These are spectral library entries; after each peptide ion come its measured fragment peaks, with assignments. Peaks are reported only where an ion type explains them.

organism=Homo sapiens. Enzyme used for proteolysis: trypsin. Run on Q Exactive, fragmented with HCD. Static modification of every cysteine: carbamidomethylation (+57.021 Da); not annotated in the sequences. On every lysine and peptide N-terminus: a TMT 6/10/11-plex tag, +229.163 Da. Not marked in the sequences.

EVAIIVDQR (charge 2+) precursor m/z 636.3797
[
157.108 ... 10 <y1-H2O>
158.092 ... 30 <y1-NH3>
175.119 ... 130 <y1>
230.170 ... 168 <cleaved tag>
244.093 ... 24 <int. DQ>
285.167 ... 74 <y2-H2O>
286.151 ... 109 <y2-NH3>
303.177 ... 1000 <y2>
331.218 ... 93 <a1>
359.212 ... 236 <b1>
401.177 ... 28 <y3-NH3>
418.203 ... 11 <y3>
430.286 ... 54 <a2>
458.281 ... 159 <b2>
501.324 ... 30 <a3>
529.318 ... 340 <b3>
614.408 ... 22 <a4>
630.356 ... 24 <y5>
642.403 ... 384 <b4>
743.442 ... 12 <y6>
755.487 ... 177 <b5>
814.475 ... 46 <y7>
854.555 ... 34 <b6>
913.547 ... 69 <y8>
969.582 ... 171 <b7>
]
Confidence in the match: very strong

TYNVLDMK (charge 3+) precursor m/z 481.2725
[
136.076 ... 53 <Y immonium>
229.118 ... 28 <int. LD>
230.170 ... 252 <cleaved tag>
303.223 ... 27 <a1>
331.218 ... 167 <b1>
376.276 ... 379 <y1>
466.286 ... 43 <a2>
476.271 ... 20 <b2-H2O>
494.282 ... 264 <b2>
507.316 ... 384 <y2>
580.329 ... 183 <a3>
604.334 ... 41 <y3-H2O>
608.324 ... 1000 <b3>
622.343 ... 421 <y3>
679.397 ... 184 <a4>
690.368 ... 17 <b4-NH3>
707.392 ... 238 <b4>
735.428 ... 72 <y4>
935.505 ... 35 <b6>
]
Confidence in the match: strong

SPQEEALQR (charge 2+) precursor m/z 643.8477
[
157.108 ... 26 <y1-H2O>
158.092 ... 148 <y1-NH3>
175.119 ... 624 <y1>
230.170 ... 1000 <cleaved tag>
286.151 ... 256 <y2-NH3>
289.207 ... 383 <a1>
303.177 ... 60 <y2>
317.202 ... 517 <b1>
355.162 ... 66 <int. PQE>
399.237 ... 38 <y3-NH3>
458.190 ... 30 <int. QEEA>
484.202 ... 51 <int. PQEE>
485.751 ... 42 <y8^2>
487.300 ... 356 <y4>
514.320 ... 48 <a3>
542.314 ... 174 <b3>
616.341 ... 176 <y5>
634.844 ... 118 <p-H2O^2>
671.356 ... 197 <b4>
745.382 ... 123 <y6>
772.403 ... 67 <a5>
800.397 ... 371 <b5>
843.442 ... 118 <a6>
871.435 ... 429 <b6>
873.446 ... 119 <y7>
970.493 ... 680 <y8>
984.520 ... 176 <b7>
1095.552 ... 40 <b8-NH3>
1112.569 ... 126 <b8>
]
Confidence in the match: very strong

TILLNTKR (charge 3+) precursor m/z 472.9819
[
158.092 ... 123 <y1-NH3>
175.119 ... 619 <y1>
230.170 ... 992 <cleaved tag>
266.692 ... 69 <y2^2>
303.223 ... 52 <a1>
317.217 ... 31 <y3^2>
331.218 ... 378 <b1>
365.724 ... 70 <y4-NH3^2>
416.307 ... 44 <a2>
426.290 ... 51 <b2-H2O>
430.779 ... 33 <y5^2>
444.302 ... 906 <b2>
466.979 ... 45 <p-H2O^3>
467.311 ... 61 <p-H2O^3+i>
487.321 ... 148 <y6^2>
515.350 ... 138 <y2-NH3>
529.391 ... 110 <a3>
543.864 ... 219 <y7^2>
557.386 ... 1000 <b3>
616.397 ... 147 <y3-NH3>
621.910 ... 72 <b7^2>
670.470 ... 280 <b4>
730.441 ... 224 <y4-NH3>
747.466 ... 40 <y4>
784.512 ... 157 <b5>
843.526 ... 62 <y5-NH3>
860.551 ... 39 <y5>
956.611 ... 62 <y6-NH3>
973.639 ... 66 <y6>
]
Confidence in the match: very strong

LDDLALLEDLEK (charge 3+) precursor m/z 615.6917
[
199.181 ... 45 <int. LL-CO>
215.139 ... 61 <int. LE-CO>
227.067 ... 13 <int. ED-H2O>
227.175 ... 27 <int. LL>
230.170 ... 221 <cleaved tag>
243.134 ... 64 <int. LE>
245.077 ... 29 <int. ED>
340.150 ... 11 <int. LED-H2O>
343.255 ... 60 <b1>
358.160 ... 57 <int. LED>
376.276 ... 401 <y1>
458.281 ... 84 <b2>
487.307 ... 77 <y2-H2O>
505.319 ... 433 <y2>
573.309 ... 520 <b3>
618.403 ... 199 <y3>
658.398 ... 27 <a4>
686.392 ... 380 <b4>
729.432 ... 109 <a5>
733.431 ... 182 <y4>
757.429 ... 1000 <b5>
842.521 ... 85 <a6>
844.464 ... 38 <y5-H2O>
862.473 ... 146 <y5>
870.514 ... 462 <b6>
975.554 ... 30 <y6>
983.598 ... 34 <b7>
1112.640 ... 12 <b8>
1227.664 ... 50 <b9>
]
Confidence in the match: very strong